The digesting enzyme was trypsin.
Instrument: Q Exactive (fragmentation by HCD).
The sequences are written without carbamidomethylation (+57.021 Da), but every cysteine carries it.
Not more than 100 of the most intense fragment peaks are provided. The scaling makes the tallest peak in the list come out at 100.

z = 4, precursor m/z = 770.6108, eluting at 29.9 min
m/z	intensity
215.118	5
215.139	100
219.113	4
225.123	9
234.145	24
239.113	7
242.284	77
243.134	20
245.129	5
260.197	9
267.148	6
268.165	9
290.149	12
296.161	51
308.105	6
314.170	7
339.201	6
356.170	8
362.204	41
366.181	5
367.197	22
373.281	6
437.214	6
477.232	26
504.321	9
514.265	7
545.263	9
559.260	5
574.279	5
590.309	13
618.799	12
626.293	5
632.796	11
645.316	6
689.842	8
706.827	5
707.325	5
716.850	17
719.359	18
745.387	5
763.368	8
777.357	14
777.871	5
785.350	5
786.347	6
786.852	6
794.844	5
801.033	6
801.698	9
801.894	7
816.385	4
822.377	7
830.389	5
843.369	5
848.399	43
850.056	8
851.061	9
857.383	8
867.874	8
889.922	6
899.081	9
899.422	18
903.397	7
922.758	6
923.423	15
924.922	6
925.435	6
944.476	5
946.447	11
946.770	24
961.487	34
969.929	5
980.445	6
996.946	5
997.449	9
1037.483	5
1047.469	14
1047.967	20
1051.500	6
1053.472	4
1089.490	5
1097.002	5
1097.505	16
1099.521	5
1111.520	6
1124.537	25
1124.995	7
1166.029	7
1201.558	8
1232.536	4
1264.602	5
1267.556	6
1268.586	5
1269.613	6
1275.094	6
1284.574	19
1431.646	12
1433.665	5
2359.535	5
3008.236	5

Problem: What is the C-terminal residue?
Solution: K = lysine.

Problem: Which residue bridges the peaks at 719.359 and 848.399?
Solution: gap=129.040; residue=glutamate (E); residue mass=129.043

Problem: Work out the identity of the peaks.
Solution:
y2 234.145
y4 362.204
y5 477.232
y6 590.309
y7 719.359
y8 848.399
y9 961.487
y10 1124.537
y11 1284.574
y12 1431.646
y17^2 996.946
y18^2 1047.469
y19^2 1097.002
y20^3 777.357
y21^3 801.033
y22^3 850.056
y23^3 899.081
y24^3 922.758
y25^3 946.447
b2 243.134
b3 314.170
y8-18 830.389
y11-17 1267.556
y12-18^2 707.325
b2-18 225.123
b3-18 296.161
b4-18 367.197
b5-18 514.265
a2 215.139
internal-AF 219.113
internal-TH 239.113
internal-AAF 290.149
internal-FC 308.105
internal-FAH 356.170
internal-AFF 366.181
y23^3 13C 899.422
y17^2 13C 997.449
y18^2 13C 1047.967

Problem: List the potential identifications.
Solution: EIAAFFAHVTHETGHFCYIEEIDGASK
Confidence: almost certain, 99%

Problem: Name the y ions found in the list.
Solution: y2, y4, y5, y6, y7, y8, y9, y10, y11, y12, y17, y18, y19, y20, y21, y22, y23, y24 and y25.

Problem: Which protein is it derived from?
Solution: Endochitinase EP3 (EP3, Q9M2U5, Arabidopsis thaliana), residues 125 to 151 (shared; other genes: 1).